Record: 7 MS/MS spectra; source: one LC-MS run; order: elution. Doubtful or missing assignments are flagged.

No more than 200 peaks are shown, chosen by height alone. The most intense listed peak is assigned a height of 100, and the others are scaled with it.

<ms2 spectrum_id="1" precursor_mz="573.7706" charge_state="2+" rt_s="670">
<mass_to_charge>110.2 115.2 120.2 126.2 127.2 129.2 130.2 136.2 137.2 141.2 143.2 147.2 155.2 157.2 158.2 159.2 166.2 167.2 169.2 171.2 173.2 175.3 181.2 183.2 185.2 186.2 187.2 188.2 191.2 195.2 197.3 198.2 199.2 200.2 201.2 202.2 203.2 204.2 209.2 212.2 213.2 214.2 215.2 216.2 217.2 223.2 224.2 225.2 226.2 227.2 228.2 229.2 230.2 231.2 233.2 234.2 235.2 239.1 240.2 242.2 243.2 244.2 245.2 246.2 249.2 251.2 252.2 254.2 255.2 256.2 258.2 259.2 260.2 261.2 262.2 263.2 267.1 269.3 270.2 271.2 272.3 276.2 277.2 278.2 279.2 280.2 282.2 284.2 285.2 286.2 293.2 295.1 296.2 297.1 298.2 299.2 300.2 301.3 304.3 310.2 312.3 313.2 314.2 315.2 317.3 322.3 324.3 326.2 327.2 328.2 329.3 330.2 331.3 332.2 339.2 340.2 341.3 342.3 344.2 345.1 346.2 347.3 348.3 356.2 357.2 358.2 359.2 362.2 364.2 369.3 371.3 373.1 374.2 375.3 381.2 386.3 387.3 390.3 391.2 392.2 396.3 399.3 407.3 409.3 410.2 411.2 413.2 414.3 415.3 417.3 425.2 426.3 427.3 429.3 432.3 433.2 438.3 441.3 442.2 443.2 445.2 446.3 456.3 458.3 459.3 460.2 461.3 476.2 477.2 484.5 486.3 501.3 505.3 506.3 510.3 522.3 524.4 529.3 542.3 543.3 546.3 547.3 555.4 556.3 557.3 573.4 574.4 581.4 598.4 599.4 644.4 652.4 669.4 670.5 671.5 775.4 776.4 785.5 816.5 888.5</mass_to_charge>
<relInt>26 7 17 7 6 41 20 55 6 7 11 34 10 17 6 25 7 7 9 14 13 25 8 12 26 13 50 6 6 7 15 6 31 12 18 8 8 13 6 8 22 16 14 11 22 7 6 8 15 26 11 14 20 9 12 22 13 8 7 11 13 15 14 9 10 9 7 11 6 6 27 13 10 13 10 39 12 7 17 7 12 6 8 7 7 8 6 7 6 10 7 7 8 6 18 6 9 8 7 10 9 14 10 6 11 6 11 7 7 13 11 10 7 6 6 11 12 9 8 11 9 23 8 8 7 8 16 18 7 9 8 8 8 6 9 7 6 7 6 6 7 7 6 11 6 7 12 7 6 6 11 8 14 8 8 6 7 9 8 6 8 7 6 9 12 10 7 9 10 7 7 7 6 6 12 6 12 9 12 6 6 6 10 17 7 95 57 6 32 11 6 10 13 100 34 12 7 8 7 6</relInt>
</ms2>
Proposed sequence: M[+15.9949]DVDPPETVK
Estimated confidence: very likely
PTMs: oxidation on M1
Bonds covered: 5 of 9
Measured neutral mass: 1145.527 Da
Peaks accounted for: 147.2 (y1); 347.3 (y3); 670.5 (y6); 785.5 (y7); 263.2 (b2); 362.2 (b3); 477.2 (b4); 129.2 (y1-H2O); 344.2 (b3-H2O); 556.3 (b5-H2O); 120.2 (a1); 459.3 (b4-H2O or y4-NH3); 557.3 (b5-H2O isotope)

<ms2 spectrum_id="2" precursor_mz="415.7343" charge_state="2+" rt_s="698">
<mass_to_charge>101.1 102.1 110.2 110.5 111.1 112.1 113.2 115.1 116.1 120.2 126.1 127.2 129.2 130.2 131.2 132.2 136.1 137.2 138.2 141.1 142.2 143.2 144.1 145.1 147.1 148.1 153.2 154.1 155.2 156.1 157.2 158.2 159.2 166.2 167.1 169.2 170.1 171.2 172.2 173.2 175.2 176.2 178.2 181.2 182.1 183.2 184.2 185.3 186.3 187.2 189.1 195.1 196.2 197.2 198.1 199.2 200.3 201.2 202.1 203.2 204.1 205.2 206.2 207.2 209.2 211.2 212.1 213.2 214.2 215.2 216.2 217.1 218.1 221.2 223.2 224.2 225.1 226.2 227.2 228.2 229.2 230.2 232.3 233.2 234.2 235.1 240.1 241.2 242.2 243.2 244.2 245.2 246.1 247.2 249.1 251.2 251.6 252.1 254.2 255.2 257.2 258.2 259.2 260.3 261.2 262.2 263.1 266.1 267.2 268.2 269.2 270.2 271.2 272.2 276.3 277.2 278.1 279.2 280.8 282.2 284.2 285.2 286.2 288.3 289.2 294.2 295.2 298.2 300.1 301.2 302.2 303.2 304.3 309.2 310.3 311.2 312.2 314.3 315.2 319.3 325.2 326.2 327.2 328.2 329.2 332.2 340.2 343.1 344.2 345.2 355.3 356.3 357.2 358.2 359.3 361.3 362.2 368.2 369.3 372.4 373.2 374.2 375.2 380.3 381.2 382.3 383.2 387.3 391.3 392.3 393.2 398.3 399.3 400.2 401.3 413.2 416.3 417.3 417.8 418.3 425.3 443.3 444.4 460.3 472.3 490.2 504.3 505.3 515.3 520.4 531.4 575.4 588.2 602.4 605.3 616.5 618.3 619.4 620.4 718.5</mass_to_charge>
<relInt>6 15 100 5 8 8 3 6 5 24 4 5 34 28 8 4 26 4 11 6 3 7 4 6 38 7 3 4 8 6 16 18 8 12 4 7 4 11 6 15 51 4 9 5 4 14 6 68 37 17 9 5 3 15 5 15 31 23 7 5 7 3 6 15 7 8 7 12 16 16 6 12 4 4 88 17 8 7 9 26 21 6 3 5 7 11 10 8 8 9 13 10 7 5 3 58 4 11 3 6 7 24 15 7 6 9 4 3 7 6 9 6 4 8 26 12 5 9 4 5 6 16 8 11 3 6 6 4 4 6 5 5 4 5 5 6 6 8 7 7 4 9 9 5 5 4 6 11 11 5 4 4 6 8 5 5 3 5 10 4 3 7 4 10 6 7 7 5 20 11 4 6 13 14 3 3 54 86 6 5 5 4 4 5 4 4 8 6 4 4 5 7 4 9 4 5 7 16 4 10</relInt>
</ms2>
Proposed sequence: unknown
Measured neutral mass: 829.454 Da

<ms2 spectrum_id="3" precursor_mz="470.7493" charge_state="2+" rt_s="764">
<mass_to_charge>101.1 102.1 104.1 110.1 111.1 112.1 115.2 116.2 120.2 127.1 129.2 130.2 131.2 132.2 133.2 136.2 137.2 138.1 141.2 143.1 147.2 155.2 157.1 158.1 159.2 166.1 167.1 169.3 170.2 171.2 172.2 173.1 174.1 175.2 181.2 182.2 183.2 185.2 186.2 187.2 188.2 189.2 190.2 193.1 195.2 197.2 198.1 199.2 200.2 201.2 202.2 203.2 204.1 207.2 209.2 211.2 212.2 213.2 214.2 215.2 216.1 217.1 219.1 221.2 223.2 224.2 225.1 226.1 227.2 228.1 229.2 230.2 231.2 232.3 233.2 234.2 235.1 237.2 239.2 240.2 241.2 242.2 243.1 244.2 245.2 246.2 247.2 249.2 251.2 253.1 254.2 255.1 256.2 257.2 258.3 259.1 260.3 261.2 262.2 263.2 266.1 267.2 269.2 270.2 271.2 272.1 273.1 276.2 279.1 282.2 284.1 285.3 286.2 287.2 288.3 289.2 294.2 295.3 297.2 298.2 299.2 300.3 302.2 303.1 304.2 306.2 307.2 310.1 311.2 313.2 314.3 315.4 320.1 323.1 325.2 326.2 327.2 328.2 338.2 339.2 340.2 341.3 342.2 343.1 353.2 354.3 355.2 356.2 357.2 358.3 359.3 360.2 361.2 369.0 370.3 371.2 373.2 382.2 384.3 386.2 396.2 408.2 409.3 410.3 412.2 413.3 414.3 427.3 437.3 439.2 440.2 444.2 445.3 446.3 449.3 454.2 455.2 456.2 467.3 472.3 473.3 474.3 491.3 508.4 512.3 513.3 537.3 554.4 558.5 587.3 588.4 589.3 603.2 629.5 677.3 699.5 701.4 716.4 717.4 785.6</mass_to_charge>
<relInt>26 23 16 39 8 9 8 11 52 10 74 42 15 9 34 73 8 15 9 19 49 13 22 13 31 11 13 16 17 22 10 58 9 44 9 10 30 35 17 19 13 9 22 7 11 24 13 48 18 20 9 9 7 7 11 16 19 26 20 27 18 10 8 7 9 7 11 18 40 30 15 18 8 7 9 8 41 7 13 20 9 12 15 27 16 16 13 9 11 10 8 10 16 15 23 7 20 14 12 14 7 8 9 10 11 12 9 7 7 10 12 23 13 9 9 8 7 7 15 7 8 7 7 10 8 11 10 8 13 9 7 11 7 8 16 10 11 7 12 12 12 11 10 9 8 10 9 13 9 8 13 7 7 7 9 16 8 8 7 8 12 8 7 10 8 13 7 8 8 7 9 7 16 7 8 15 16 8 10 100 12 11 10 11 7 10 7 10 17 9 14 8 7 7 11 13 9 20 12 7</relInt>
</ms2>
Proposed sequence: unassigned
Measured neutral mass: 939.484 Da

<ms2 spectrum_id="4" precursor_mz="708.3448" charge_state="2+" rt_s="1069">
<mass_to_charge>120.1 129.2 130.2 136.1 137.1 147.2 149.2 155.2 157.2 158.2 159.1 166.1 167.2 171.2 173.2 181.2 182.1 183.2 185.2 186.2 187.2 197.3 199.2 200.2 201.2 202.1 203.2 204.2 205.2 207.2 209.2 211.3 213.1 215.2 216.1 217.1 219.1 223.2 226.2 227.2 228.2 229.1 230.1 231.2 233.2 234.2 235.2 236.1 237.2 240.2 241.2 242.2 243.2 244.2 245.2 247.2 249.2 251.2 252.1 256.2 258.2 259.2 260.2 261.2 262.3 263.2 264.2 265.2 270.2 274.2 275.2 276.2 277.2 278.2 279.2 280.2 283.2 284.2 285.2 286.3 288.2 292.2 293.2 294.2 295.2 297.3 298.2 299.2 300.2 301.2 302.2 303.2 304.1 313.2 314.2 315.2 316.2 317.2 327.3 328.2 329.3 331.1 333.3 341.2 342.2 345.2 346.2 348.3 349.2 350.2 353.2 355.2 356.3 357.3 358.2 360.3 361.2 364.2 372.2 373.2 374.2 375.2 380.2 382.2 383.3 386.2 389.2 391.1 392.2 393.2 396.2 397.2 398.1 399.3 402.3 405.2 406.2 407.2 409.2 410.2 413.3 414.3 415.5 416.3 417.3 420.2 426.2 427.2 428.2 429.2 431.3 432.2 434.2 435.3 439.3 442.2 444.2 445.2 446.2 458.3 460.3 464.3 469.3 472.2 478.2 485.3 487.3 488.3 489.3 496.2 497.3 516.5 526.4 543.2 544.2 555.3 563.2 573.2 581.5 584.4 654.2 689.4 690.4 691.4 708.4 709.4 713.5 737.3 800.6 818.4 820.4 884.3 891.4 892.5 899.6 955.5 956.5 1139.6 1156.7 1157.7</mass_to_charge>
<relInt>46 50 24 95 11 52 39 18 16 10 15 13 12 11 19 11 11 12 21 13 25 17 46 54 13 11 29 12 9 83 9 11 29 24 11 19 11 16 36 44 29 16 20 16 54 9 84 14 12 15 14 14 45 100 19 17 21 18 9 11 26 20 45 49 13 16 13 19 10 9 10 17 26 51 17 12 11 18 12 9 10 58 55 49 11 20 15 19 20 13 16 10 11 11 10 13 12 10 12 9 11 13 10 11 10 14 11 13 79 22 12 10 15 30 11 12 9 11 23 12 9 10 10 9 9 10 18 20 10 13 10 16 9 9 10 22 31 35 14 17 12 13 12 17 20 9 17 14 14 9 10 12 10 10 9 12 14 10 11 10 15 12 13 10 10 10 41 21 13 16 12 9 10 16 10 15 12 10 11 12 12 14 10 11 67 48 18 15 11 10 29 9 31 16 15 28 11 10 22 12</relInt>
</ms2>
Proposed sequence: MQEQGEIQDIPK
Estimated confidence: very likely
PTMs: none
Bonds covered: 8 of 11
Measured neutral mass: 1414.675 Da
Peaks accounted for: 147.2 (y1); 244.2 (y2); 357.3 (y3); 472.2 (y4); 713.5 (y6); 899.6 (y8); 1156.7 (y10); 260.2 (b2); 389.2 (b3); 129.2 (y1-H2O); 226.2 (y2-H2O); 243.2 (b2-NH3); 372.2 (b3-NH3); 1157.7 (y10 isotope)

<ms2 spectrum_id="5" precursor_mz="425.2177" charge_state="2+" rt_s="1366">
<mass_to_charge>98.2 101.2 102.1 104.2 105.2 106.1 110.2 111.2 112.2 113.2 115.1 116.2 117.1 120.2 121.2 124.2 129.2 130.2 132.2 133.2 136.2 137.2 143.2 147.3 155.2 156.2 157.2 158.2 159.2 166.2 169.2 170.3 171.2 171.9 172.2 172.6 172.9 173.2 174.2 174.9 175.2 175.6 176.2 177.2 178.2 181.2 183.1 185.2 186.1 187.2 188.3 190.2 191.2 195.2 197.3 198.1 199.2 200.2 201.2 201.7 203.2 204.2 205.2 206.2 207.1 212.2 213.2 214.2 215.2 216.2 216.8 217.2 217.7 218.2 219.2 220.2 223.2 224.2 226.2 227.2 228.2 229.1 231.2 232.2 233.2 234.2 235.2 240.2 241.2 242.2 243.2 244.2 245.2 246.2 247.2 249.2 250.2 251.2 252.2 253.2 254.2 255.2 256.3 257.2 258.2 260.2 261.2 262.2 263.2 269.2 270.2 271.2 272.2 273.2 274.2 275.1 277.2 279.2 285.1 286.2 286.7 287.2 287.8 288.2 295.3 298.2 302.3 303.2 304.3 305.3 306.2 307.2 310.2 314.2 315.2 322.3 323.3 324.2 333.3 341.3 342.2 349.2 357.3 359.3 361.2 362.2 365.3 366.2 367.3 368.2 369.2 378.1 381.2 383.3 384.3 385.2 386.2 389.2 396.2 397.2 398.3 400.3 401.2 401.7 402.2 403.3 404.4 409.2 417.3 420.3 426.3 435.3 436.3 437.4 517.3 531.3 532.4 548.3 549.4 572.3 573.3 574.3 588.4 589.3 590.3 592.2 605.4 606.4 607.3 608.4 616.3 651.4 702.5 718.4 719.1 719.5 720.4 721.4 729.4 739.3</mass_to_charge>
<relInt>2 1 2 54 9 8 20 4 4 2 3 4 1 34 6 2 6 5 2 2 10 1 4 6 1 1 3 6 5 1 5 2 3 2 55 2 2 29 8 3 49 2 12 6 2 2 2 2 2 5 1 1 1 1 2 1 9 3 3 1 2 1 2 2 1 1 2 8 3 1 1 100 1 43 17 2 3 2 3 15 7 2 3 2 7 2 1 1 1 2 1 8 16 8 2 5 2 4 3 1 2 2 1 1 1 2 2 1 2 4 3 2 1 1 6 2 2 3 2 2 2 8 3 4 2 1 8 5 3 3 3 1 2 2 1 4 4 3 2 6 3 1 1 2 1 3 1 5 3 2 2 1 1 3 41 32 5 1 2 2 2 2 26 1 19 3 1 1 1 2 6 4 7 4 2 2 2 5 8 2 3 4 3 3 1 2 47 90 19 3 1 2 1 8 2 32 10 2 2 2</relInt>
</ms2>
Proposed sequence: MLGFPER
Estimated confidence: very likely
PTMs: none
Bonds covered: 5 of 6
Measured neutral mass: 848.421 Da
Peaks accounted for: 175.2 (y1); 401.2 (y3); 605.4 (y5); 718.4 (y6); 245.2 (b2); 302.3 (b3); 287.2 (y2-NH3); 227.2 (b2-H2O); 217.2 (a2); 120.2 (imm F)

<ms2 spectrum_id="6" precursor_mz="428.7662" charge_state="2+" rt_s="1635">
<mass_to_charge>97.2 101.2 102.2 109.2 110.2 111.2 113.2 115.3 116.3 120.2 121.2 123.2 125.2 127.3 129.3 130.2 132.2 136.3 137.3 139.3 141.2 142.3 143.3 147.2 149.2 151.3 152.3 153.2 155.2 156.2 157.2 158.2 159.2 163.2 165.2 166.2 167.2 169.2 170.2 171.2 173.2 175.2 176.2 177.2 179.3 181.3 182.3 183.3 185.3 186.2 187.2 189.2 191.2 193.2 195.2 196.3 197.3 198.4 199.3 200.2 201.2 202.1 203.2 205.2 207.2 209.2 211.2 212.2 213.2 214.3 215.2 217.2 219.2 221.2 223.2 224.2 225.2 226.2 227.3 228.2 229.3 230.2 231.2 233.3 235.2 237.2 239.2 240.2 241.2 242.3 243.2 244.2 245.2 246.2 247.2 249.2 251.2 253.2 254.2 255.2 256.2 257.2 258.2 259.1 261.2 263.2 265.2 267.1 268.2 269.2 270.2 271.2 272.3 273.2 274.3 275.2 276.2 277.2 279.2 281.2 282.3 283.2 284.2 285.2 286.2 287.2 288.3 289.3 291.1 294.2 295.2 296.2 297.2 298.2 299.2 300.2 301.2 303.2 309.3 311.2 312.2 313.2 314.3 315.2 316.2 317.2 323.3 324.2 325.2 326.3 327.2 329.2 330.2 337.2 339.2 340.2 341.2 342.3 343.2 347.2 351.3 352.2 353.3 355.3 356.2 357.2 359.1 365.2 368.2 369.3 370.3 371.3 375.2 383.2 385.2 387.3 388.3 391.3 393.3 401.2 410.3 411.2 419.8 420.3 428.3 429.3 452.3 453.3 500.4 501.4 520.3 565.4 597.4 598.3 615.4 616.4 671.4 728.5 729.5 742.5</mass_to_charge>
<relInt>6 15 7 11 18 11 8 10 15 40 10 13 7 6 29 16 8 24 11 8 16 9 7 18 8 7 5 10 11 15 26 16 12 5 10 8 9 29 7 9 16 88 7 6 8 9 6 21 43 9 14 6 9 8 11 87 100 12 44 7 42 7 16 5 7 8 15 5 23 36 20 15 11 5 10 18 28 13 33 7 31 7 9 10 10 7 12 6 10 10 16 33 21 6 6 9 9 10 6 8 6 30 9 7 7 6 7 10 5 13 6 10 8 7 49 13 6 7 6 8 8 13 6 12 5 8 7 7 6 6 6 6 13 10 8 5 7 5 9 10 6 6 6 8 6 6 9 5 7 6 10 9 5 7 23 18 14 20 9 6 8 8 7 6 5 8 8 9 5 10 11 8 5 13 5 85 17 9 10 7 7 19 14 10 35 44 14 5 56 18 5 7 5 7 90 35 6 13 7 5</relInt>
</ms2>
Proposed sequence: QIVELVR
Estimated confidence: very likely
PTMs: none
Bonds covered: 5 of 6
Measured neutral mass: 855.518 Da
Peaks accounted for: 175.2 (y1); 274.3 (y2); 387.3 (y3); 615.4 (y5); 728.5 (y6); 224.2 (b2-H2O); 225.2 (b2-NH3); 323.3 (b3-H2O); 565.4 (b5-H2O); 214.3 (a2); 419.8 (p-H2O++); 388.3 (y3 isotope); 616.4 (y5 isotope); 729.5 (y6 isotope)

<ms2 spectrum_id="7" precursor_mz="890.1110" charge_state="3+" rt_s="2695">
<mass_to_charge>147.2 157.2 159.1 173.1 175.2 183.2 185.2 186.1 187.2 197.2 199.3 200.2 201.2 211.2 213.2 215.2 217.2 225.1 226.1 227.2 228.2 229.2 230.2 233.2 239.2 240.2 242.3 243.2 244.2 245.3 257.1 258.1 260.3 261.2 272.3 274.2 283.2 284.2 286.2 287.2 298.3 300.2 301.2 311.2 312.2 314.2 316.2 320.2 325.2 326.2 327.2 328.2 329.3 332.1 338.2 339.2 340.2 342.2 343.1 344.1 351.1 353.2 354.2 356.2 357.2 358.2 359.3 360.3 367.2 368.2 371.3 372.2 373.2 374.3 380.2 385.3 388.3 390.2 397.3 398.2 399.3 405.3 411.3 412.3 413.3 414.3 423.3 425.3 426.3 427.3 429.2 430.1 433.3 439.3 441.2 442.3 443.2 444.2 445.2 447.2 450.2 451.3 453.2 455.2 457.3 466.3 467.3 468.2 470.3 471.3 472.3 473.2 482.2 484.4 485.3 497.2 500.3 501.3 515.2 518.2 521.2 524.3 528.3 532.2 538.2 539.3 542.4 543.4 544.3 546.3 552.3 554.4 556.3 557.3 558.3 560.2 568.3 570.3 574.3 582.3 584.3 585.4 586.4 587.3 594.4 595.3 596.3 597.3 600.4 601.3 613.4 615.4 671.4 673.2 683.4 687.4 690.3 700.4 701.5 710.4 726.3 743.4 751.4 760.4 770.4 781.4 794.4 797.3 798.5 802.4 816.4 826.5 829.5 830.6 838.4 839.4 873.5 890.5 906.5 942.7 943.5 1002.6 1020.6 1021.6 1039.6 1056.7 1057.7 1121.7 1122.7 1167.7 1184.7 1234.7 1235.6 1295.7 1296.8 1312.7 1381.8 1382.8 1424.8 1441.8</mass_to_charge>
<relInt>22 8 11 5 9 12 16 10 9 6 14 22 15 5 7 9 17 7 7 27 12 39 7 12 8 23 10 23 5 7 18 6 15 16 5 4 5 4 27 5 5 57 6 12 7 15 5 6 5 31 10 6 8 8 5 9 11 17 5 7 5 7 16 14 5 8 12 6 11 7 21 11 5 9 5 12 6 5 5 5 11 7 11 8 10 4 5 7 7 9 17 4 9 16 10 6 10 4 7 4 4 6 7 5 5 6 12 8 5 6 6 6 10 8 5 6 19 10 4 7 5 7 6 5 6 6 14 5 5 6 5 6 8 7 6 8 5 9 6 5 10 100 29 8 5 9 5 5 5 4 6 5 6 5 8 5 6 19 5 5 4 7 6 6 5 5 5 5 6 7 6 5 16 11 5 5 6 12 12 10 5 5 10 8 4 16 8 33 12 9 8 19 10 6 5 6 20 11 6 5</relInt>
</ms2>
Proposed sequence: LDALEMEAQNIQQQNLEDPEVIK
Estimated confidence: near certain
PTMs: none
Bonds covered: 16 of 22
Measured neutral mass: 2667.311 Da
Peaks accounted for: 147.2 (y1); 260.3 (y2); 359.3 (y3); 585.4 (y5); 700.4 (y6); 829.5 (y7); 942.7 (y8); 1056.7 (y9); 1184.7 (y10); 1312.7 (y11); 229.2 (b2); 300.2 (b3); 413.3 (b4); 542.4 (b5); 802.4 (b7); 873.5 (b8); 242.3 (y2-H2O); 243.2 (y2-NH3); 385.3 (a4); 543.4 (b5 isotope); 586.4 (y5 isotope); 701.5 (y6 isotope); 943.5 (y8 isotope); 1057.7 (y9 isotope)

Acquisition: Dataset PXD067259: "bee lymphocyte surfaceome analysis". The sample under study is from Apis mellifera. Proteolytic enzyme: trypsin. The mass spectrometer used was Orbitrap Exploris 240, with HCD as the fragmentation method. The fragment scans are low resolution (about ±0.5 m/z).